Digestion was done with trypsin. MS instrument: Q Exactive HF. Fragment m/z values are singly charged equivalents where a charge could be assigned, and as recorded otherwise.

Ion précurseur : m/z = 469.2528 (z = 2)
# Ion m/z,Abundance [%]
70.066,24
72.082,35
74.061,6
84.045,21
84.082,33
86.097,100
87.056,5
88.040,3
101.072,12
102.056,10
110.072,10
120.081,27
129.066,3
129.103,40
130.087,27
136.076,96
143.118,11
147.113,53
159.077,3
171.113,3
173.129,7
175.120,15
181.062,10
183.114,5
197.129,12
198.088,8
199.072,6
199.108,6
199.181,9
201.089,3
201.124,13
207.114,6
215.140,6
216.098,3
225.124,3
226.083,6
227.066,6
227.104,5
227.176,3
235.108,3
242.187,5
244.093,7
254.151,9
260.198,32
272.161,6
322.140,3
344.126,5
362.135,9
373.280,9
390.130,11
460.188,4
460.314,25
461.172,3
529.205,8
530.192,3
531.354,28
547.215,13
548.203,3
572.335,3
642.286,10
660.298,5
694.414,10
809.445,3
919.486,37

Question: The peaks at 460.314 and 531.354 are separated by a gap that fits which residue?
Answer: Between the peaks lies a gap of 71.040, matching alanine (A), for which the residue mass is 71.037.

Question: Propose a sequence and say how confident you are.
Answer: QDYASILK
Confidence: firm

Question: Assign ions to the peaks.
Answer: 86.097 [immonium L/I], 136.076 [immonium Y], 147.113 [y1], 129.103 [y1-18], 84.082 [immonium K-17], 260.198 [y2], 531.354 [y5], 130.087 [y1-17], 460.314 [y4], 84.045 [immonium Q-17], 201.124 [int. SI], 547.215 [b5-18], 101.072 [a1], 390.130 [b3-17], 694.414 [y6], 254.151 [int. ASI-18], 373.280 [y3], 199.181 [int. IL-28], 173.129 [int. SI-28], 244.093 [b2], 227.066 [b2-17], 226.083 [b2-18], 272.161 [int. ASI], 207.114 [int. YA-28], 242.187 [y2-18], 183.114 [int. SI-18], 660.298 [b6-18], 460.188 [b4-18], 227.176 [int. IL], 216.098 [a2], 235.108 [int. YA], 322.140 [int. YAS], 548.203 [b5-17], 461.172 [b4-17], 159.077 [int. AS], 88.040 [immonium D], 809.445 [y7]

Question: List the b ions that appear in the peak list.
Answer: b2.

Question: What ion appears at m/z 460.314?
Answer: The ion at m/z 460.314 is y4, corresponding to the last 4 residues (SILK), charge 1+.

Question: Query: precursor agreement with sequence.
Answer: The calculated m/z comes out at 469.2531, for an error of -0.6 ppm.

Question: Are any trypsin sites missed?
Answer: There are none.